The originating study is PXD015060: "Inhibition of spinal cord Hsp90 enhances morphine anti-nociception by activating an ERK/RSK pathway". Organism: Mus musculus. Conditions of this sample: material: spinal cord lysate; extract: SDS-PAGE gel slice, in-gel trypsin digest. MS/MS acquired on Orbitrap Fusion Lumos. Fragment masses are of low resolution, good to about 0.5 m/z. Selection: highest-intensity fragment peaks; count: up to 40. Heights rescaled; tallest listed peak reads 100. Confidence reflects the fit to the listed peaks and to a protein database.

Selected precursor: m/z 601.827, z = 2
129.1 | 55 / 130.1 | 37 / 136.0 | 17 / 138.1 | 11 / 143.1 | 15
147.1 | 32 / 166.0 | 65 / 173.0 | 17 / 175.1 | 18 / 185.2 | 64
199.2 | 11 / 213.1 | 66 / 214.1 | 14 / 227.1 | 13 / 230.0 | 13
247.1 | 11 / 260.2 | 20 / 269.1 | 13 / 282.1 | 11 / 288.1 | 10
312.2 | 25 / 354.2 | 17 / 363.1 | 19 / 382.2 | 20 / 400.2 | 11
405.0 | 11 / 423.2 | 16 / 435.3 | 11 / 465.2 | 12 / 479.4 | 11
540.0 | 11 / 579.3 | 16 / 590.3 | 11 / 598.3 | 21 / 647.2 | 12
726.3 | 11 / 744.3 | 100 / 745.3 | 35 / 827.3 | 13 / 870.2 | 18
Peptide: IVVM(ox)PGGGITDK
Probability: 99%
Could also be: none
Modifications: oxidation on M4; Molecular formula: C52H91N13O17S; Theoretical neutral mass: 1201.6377 Da; Backbone bonds with an ion: 7 of 11; Protein match: Copper homeostasis protein cutC homolog (Cutc, Q9D8X1); Location: 195-206; Organism: Mus musculus; Precursor neutral mass: 1201.639 Da; Order not shown by the fragments: I1-V2, G7-I9, T10-D11
Annotated peaks:
129.1 | 55 <y1-H2O> / 130.1 | 37 <unassigned> / 136.0 | 17 <unassigned> / 138.1 | 11 <unassigned> / 143.1 | 15 <unassigned>
147.1 | 32 <y1> / 166.0 | 65 <unassigned> / 173.0 | 17 <unassigned> / 175.1 | 18 <unassigned> / 185.2 | 64 <a2>
199.2 | 11 <unassigned> / 213.1 | 66 <b2> / 214.1 | 14 <unassigned> / 227.1 | 13 <unassigned> / 230.0 | 13 <unassigned>
247.1 | 11 <unassigned> / 260.2 | 20 <unassigned> / 269.1 | 13 <unassigned> / 282.1 | 11 <unassigned> / 288.1 | 10 <unassigned>
312.2 | 25 <b3> / 354.2 | 17 <unassigned> / 363.1 | 19 <y3> / 382.2 | 20 <unassigned> / 400.2 | 11 <unassigned>
405.0 | 11 <unassigned> / 423.2 | 16 <unassigned> / 435.3 | 11 <unassigned> / 465.2 | 12 <unassigned> / 479.4 | 11 <unassigned>
540.0 | 11 <unassigned> / 579.3 | 16 <unassigned> / 590.3 | 11 <y6> / 598.3 | 21 <unassigned> / 647.2 | 12 <y7>
726.3 | 11 <unassigned> / 744.3 | 100 <y8> / 745.3 | 35 <y8 isotope> / 827.3 | 13 <unassigned> / 870.2 | 18 <unassigned>